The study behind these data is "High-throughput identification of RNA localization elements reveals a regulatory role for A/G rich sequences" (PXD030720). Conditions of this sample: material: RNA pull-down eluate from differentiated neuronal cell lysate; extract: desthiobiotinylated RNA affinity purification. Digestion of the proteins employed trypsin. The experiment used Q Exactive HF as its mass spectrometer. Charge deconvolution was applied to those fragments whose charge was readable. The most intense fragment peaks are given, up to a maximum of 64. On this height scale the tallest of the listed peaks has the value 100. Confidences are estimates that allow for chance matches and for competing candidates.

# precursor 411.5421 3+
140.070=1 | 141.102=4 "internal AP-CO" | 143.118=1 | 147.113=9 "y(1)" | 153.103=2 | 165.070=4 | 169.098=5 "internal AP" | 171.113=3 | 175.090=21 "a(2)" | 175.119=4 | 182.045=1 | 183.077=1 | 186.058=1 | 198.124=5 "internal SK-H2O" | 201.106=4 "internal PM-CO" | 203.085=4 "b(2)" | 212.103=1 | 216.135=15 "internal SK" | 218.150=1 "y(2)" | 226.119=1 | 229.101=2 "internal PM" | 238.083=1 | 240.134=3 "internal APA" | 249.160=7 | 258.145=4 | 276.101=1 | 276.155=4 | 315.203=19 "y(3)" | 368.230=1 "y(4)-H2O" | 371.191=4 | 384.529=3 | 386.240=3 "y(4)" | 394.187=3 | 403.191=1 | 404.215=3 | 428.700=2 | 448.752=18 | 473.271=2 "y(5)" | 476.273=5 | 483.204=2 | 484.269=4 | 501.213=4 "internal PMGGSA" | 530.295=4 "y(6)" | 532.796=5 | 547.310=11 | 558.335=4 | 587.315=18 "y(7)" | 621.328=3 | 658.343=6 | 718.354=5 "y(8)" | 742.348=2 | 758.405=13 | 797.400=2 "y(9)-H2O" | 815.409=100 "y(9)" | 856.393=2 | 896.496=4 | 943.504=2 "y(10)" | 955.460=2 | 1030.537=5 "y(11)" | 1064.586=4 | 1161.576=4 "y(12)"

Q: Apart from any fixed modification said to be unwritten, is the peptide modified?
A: None to report.

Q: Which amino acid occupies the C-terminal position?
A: K = lysine.

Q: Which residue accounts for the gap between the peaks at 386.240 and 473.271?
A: Gap of 87.031 observed, consistent with residue mass 87.032 for serine (S).

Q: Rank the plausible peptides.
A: AMSKPMGGSAPAK
Conf.: high

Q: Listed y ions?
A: y1, y2, y3, y4, y5, y6, y7, y8, y9, y10, y11 and y12.

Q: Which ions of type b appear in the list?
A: b2.

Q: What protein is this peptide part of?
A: Cytoskeleton-associated protein 5 (Ckap5, A2AGT5), residues 1090 to 1102.

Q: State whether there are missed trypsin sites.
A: Zero missed sites.